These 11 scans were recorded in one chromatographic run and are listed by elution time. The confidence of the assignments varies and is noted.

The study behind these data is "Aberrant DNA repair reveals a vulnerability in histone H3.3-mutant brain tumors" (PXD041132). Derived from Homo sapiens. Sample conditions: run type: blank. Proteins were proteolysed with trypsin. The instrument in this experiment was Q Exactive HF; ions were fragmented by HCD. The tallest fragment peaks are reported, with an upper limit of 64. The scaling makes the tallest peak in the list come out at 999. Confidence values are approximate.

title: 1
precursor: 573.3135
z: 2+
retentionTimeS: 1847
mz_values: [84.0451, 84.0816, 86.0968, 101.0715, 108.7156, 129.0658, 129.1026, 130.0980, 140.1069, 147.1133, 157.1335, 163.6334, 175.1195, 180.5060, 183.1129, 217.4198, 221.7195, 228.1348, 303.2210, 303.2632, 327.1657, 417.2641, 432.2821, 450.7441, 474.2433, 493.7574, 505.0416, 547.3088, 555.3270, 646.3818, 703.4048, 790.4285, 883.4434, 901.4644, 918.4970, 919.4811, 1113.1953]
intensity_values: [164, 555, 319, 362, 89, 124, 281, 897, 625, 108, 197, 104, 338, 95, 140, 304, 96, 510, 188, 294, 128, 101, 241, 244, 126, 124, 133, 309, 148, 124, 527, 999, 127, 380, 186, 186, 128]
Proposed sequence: GAVQSGVDK[Propionyl]TK
Confidence in the match: fairly confident, 90%
Monoisotopic mass: 1144.6088 Da
Mass error: +3.2 ppm
Protein's organism: Homo sapiens
Precursor neutral mass: 1144.612 Da
Stretches of unproven order: G1-A2, K9-T10
Fragment matches: y1 +K (147.1133), y3 +K[Propionyl]T (432.2821), y4 +D (547.3088), y5 +V (646.3818), y6 +G (703.4048), y7 +S (790.4285), y8 +Q (918.4970), b2 +GA (129.0658), b3 +V (228.1348), y1-H2O (129.1026), y8-NH3 (901.4644), y8-H2O^2 (450.7441), a2 (101.0715), Q-NH3 immonium (84.0451), K-NH3 immonium (84.0816)

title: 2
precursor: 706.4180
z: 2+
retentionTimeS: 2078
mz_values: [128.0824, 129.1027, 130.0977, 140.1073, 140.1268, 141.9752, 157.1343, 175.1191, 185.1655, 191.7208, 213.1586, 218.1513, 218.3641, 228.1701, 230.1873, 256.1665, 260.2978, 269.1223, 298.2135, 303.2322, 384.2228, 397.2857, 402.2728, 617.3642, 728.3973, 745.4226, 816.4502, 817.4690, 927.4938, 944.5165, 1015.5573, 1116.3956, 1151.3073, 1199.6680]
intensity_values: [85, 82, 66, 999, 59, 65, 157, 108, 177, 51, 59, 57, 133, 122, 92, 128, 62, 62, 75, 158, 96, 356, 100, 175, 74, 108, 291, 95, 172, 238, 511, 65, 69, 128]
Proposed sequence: VLK[Propionyl]AQAQSQK[Propionyl]AK
Confidence in the match: fairly confident, 90%
Monoisotopic mass: 1410.8195 Da
Mass error: +1.4 ppm
Protein's organism: Homo sapiens
Precursor neutral mass: 1410.821 Da
Stretches of unproven order: V1-L2, S8-Q9, A11-K12
Fragment matches: y2 +AK (218.1513), y3 +K[Propionyl] (402.2728), y5 +SQ (617.3642), y6 +Q (745.4226), y7 +A (816.4502), y8 +Q (944.5165), y9 +A (1015.5573), y10 +K[Propionyl] (1199.6680), b2 +VL (213.1586), b3 +K[Propionyl] (397.2857), y1-H2O (129.1027), y6-NH3 (728.3973), y8-NH3 (927.4938), a2 (185.1655), int. K[Propionyl]A-CO (228.1701), int. K[Propionyl]A (256.1665), int. LK[Propionyl] (298.2135), int. K[Propionyl]AQ (384.2228)

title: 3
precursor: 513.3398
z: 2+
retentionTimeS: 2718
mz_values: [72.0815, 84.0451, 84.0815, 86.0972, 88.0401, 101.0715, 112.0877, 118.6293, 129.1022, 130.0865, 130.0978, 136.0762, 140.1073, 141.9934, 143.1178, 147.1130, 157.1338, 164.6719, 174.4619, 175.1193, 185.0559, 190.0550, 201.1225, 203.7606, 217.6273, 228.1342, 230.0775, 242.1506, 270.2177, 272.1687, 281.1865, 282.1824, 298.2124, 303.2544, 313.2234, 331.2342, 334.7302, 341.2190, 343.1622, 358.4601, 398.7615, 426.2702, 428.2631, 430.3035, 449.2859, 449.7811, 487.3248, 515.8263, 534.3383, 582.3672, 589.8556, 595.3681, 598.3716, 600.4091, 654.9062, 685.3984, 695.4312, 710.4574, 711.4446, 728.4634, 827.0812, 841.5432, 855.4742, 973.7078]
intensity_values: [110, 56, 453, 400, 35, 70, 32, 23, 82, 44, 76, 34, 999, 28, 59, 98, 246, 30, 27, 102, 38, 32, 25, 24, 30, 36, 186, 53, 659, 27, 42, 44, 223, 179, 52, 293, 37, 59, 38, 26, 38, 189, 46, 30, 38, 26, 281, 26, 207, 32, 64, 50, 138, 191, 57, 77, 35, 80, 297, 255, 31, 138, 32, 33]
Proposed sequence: K[Propionyl]LQIGVK[Propionyl]K
Confidence in the match: fairly confident, 90%
Monoisotopic mass: 1024.6645 Da
Mass error: +0.6 ppm
Protein's organism: Homo sapiens
Precursor neutral mass: 1024.665 Da
Stretches of unproven order: none
Fragment matches: y1 +K (147.1130), y2 +K[Propionyl] (331.2342), y3 +V (430.3035), y4 +G (487.3248), y5 +I (600.4091), y6 +Q (728.4634), y7 +L (841.5432), b2 +K[Propionyl]L (298.2124), b3 +Q (426.2702), y1-H2O (129.1022), y1-NH3 (130.0865), y2-H2O (313.2234), y6-NH3 (711.4446), b2-NH3 (281.1865), a1 (157.1338), a2 (270.2177), int. LQ (242.1506), int. GVK[Propionyl] (341.2190), V immonium (72.0815), Q-NH3 immonium (84.0451), K-NH3 immonium (84.0815), L/I immonium (86.0972), Q immonium (101.0715)

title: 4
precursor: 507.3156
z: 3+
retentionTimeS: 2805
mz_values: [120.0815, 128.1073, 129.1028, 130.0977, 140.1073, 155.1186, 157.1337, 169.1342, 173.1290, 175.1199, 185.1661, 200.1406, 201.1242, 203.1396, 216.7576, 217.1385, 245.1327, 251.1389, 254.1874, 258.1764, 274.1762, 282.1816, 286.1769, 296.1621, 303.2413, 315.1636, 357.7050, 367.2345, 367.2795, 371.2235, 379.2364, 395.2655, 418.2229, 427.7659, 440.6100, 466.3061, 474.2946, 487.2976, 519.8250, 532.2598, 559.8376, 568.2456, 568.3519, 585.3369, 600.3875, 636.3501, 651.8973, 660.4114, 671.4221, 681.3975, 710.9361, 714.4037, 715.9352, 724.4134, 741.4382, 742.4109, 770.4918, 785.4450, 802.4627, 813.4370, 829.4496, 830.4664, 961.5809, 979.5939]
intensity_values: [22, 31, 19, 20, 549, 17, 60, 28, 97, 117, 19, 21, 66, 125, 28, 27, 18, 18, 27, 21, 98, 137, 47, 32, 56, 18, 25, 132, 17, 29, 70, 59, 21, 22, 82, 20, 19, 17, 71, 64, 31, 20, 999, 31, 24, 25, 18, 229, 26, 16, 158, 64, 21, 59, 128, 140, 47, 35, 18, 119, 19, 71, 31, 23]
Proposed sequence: VTK[Propionyl]PK[Propionyl]IPEAIRR
Confidence in the match: fairly confident, 90%
Monoisotopic mass: 1518.9246 Da
Mass error: +0.2 ppm
Protein's organism: Homo sapiens
Precursor neutral mass: 1518.925 Da
Stretches of unproven order: P7-E8, A9-R11
Fragment matches: y1 +R (175.1199), y4^2 +AIR (258.1764), y6 +PE (741.4382), y6^2 (371.2235), y7^2 +I (427.7659), y8^2 +K[Propionyl] (519.8250), y9^2 +P (568.3519), y9^3 (379.2364), y10^2 +K[Propionyl] (660.4114), y10^3 (440.6100), y11^2 +T (710.9361), y11^3 (474.2946), b2 +VT (201.1242), y6-NH3 (724.4134), y9-NH3^2 (559.8376), y10-NH3^2 (651.8973), b3-H2O (367.2345), a2 (173.1290), int. K[Propionyl]P-CO (254.1874), int. K[Propionyl]P (282.1816), int. TK[Propionyl] (286.1769), int. PK[Propionyl]I (395.2655), int. K[Propionyl]PK[Propionyl] (466.3061)

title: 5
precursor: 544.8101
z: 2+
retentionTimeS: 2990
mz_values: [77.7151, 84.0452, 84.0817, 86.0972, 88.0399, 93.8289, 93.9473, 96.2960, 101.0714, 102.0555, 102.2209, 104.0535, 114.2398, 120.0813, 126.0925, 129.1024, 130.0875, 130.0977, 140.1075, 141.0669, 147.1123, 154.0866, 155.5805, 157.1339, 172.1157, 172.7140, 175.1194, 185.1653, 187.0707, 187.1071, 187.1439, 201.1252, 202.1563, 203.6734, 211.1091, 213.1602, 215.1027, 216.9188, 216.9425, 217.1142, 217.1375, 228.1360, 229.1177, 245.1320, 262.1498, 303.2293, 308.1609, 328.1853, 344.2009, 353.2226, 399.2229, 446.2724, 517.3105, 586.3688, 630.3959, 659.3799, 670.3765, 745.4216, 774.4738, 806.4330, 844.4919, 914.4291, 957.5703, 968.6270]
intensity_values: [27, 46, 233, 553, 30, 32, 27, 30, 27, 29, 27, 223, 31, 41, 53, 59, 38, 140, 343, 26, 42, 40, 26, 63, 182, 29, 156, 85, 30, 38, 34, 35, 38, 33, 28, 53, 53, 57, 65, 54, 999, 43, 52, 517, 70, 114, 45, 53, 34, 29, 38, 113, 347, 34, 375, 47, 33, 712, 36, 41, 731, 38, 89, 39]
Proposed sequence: MLVDLAK[Propionyl]SR
Confidence in the match: fairly confident, 90%
Monoisotopic mass: 1087.6060 Da
Mass error: -0.3 ppm
Protein's organism: Homo sapiens
Precursor neutral mass: 1087.606 Da
Stretches of unproven order: none
Fragment matches: y1 +R (175.1194), y2 +S (262.1498), y3 +K[Propionyl] (446.2724), y4 +A (517.3105), y5 +L (630.3959), y6 +D (745.4216), y7 +V (844.4919), y8 +L (957.5703), b2 +ML (245.1320), b3 +V (344.2009), a2 (217.1375), int. LV-CO (185.1653), int. VD-CO (187.1071), int. DL-CO (201.1252), int. LV (213.1602), int. VD (215.1027), int. DL (229.1177), int. LVD (328.1853), int. VDLA (399.2229), L/I immonium (86.0972), D immonium (88.0399), M immonium (104.0535)

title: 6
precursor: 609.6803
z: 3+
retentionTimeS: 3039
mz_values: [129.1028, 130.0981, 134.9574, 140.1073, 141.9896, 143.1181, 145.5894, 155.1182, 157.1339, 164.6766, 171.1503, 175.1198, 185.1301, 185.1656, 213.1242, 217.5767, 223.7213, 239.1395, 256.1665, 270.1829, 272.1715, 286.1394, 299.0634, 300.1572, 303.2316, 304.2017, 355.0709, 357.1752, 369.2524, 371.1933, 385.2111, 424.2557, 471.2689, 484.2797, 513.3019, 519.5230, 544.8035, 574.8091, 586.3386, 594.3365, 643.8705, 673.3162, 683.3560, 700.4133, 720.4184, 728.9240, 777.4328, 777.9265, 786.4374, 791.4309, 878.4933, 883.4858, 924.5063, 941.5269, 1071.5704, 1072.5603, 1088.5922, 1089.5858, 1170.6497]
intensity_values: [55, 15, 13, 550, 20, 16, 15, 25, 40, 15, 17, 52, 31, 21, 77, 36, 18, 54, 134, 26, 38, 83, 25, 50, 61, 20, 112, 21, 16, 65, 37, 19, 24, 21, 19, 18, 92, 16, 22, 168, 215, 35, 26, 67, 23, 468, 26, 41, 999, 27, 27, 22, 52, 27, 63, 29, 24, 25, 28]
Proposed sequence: AK[Propionyl]DGLVVFGK[Propionyl]NSARPR
Confidence in the match: fairly confident, 90%
Monoisotopic mass: 1826.0163 Da
Mass error: +1.5 ppm
Protein's organism: Homo sapiens
Precursor neutral mass: 1826.019 Da
Stretches of unproven order: G9-N11, S12-R14
Fragment matches: y1 +R (175.1198), y2 +P (272.1715), y5 +SAR (586.3386), y8 +GK[Propionyl]N (941.5269), y8^2 (471.2689), y9 +F (1088.5922), y9^2 (544.8035), y10^2 +V (594.3365), y11^2 +V (643.8705), y12^2 +L (700.4133), y13^2 +G (728.9240), y14^2 +D (786.4374), y15^2 +K[Propionyl] (878.4933), b2 +AK[Propionyl] (256.1665), b3 +D (371.1933), y6-NH3 (683.3560), y8-NH3 (924.5063), y9-NH3 (1071.5704), y10-NH3 (1170.6497), y13-NH3^2 (720.4184), y14-H2O^2 (777.4328), y14-NH3^2 (777.9265), b2-NH3 (239.1395), int. GLV (270.1829), int. DGL (286.1394), int. K[Propionyl]D (300.1572), int. K[Propionyl]DG (357.1752), int. GLVV (369.2524), int. DGLV (385.2111), y9 M+1 (1089.5858)

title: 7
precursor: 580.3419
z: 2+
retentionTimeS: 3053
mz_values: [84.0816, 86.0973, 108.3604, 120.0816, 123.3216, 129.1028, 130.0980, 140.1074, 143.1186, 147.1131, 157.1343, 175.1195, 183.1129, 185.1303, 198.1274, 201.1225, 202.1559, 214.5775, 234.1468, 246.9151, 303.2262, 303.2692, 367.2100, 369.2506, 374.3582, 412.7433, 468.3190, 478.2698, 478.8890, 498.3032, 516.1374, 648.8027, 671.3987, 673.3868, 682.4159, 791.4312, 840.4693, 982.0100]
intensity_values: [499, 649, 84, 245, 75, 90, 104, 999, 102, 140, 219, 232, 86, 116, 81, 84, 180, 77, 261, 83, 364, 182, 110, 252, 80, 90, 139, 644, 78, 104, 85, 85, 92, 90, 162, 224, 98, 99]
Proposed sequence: K[Propionyl]K[Propionyl]VVDPFSK
Confidence in the match: leaning, 70%
Next best: [Propionyl]-KK[Propionyl]VVDPFSK - doubtful, 20%
Positional isomers that this scan does not fully resolve.
Protein's organism: Homo sapiens
Precursor neutral mass: 1158.669 Da
Fragment matches, taking the likeliest candidate: y1 +K (147.1131), y2 +S (234.1468), y4 +PF (478.2698), y7 +VVD (791.4312), b2 +K[Propionyl]K[Propionyl] (369.2506), b3 +V (468.3190), b5 +VD (682.4159), y1-H2O (129.1028), a1 (157.1343), K-NH3 immonium (84.0816), F immonium (120.0816)

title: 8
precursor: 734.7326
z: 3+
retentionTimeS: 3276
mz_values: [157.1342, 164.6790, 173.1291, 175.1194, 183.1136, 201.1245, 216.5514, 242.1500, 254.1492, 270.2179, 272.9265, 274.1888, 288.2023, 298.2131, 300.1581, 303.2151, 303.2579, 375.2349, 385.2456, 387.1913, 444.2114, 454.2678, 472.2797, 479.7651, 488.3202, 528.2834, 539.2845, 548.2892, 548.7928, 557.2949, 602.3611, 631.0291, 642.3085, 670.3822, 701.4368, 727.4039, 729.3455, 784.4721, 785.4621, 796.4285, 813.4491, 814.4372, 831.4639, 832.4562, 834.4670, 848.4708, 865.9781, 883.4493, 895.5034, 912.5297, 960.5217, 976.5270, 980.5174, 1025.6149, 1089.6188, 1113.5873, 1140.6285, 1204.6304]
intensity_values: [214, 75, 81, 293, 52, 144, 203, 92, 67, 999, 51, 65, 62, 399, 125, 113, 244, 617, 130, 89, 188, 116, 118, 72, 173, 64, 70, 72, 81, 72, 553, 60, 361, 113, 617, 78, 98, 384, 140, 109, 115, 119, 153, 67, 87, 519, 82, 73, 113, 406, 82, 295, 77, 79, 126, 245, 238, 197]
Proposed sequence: K[Propionyl]ISSPTGSK[Propionyl]DLQM[Oxidation]VNISLR
Confidence in the match: tentative, 55%
Next best: [Propionyl]-KISSPTGSK[Propionyl]DLQM[Oxidation]VNISLR - doubtful, 35%
Positional isomers that this scan does not fully resolve.
Protein's organism: Homo sapiens
Precursor neutral mass: 2201.176 Da
Fragment matches, taking the likeliest candidate: y1 +R (175.1194), y2 +L (288.2023), y3 +S (375.2349), y4 +I (488.3202), y5 +N (602.3611), y6 +V (701.4368), y7 +M[Oxidation] (848.4708), y8 +Q (976.5270), y9 +L (1089.6188), y10 +D (1204.6304), b2 +K[Propionyl]I (298.2131), b3 +S (385.2456), b4 +S (472.2797), b6 +PT (670.3822), b7 +G (727.4039), b8 +S (814.4372), b10 +K[Propionyl]D (1113.5873), b10^2 (557.2949), y7-CH4SO (784.4721), y8-CH4SO (912.5297), y8-H2O^2 (479.7651), y9-CH4SO (1025.6149), b4-H2O (454.2678), b8-H2O (796.4285), b10-H2O^2 (548.2892), a1 (157.1342), a2 (270.2179), int. IS-CO (173.1291), int. IS-H2O (183.1136), int. IS (201.1245), int. LQ (242.1500), int. K[Propionyl]D (300.1581), int. SK[Propionyl]D (387.1913), int. GSK[Propionyl]D (444.2114), int. PTGSK[Propionyl]D (642.3085), b10-H2O^2 M+1 (548.7928)

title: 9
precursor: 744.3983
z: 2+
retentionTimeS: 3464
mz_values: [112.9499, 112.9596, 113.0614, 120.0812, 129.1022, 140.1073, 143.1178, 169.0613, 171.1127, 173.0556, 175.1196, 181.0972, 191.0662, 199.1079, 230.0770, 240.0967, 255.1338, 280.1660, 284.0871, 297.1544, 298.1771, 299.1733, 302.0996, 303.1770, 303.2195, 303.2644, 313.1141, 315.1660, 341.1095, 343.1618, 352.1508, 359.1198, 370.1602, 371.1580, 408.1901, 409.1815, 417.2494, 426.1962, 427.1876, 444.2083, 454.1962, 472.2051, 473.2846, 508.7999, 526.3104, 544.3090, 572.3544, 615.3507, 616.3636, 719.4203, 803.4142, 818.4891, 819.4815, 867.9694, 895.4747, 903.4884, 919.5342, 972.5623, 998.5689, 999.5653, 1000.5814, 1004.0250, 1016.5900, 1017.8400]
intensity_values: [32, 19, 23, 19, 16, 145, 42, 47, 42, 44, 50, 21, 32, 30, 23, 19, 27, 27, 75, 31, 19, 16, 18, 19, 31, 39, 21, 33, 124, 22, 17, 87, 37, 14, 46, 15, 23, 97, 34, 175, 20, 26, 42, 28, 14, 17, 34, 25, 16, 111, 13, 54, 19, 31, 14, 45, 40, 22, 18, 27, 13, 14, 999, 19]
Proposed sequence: EGDGIPTVFVAVAGR
Confidence in the match: confident, 99%
Monoisotopic mass: 1486.7780 Da
Mass error: +2.7 ppm
Protein's organism: Homo sapiens
Precursor neutral mass: 1486.782 Da
Stretches of unproven order: E1-D3, A11-V12, A13-G14
Fragment matches: y1 +R (175.1196), y3 +AG (303.1770), y5 +AV (473.2846), y6 +V (572.3544), y7 +F (719.4203), y8 +V (818.4891), y9 +T (919.5342), y10 +P (1016.5900), y10^2 (508.7999), b3 +EGD (302.0996), b4 +G (359.1198), b5 +I (472.2051), y10-H2O (998.5689), y10-NH3 (999.5653), b2-H2O (169.0613), b3-H2O (284.0871), b4-H2O (341.1095), b5-H2O (454.1962), a5 (444.2083), int. GI-CO (143.1178), int. GI (171.1127), int. GD (173.0556), int. PT-H2O (181.0972), int. PT (199.1079), int. GDG (230.0770), int. PTV-H2O (280.1660), int. PTV (298.1771), int. AVAG (299.1733), int. GDGI (343.1618), int. VFVA (417.2494), int. PTVFVA (615.3507), F immonium (120.0812)

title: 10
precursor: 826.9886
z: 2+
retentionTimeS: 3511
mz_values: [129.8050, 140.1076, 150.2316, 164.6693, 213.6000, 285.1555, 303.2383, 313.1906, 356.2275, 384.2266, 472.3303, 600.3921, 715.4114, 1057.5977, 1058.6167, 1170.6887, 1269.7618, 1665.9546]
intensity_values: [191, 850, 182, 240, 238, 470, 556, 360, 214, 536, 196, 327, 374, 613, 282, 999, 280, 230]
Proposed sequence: VVNAVLTQIDQIK[Propionyl]R
Confidence in the match: fairly confident, 90%
Monoisotopic mass: 1651.9621 Da
Mass error: +0.3 ppm
Protein's organism: Homo sapiens
Precursor neutral mass: 1651.963 Da
Stretches of unproven order: V1-N3, T7-I9, I12-R14
Fragment matches: y3 +IK[Propionyl]R (472.3303), y4 +Q (600.3921), y5 +D (715.4114), y8 +TQI (1057.5977), y9 +L (1170.6887), y10 +V (1269.7618), b3 +VVN (313.1906), b4 +A (384.2266), int. VNA (285.1555)

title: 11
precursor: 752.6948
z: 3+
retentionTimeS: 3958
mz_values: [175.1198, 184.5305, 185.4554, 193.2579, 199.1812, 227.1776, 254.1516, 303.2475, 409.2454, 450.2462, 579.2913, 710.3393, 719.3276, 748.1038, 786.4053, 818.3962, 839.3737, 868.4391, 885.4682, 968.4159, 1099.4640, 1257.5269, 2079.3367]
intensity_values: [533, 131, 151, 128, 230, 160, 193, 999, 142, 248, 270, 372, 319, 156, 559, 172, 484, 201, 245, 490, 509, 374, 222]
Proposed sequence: [Propionyl]-KTLNASDVLSAMEEMEFQR isolated at M+1
Confidence in the match: tentative, 60%
Next best: K[Propionyl]TLNASDVLSAMEEMEFQR isolated at M+1 - doubtful, 15%
Positional isomers that this scan does not fully resolve.
Precursor neutral mass: 2255.063 Da (M+1 peak)
Fragment matches, taking the likeliest candidate: y1 +R (175.1198), y3 +FQ (450.2462), y4 +E (579.2913), y5 +M (710.3393), y6 +E (839.3737), y7 +E (968.4159), y8 +M (1099.4640), y10 +SA (1257.5269), b7 (786.4053), b8 +V (885.4682), b8-NH3 (868.4391)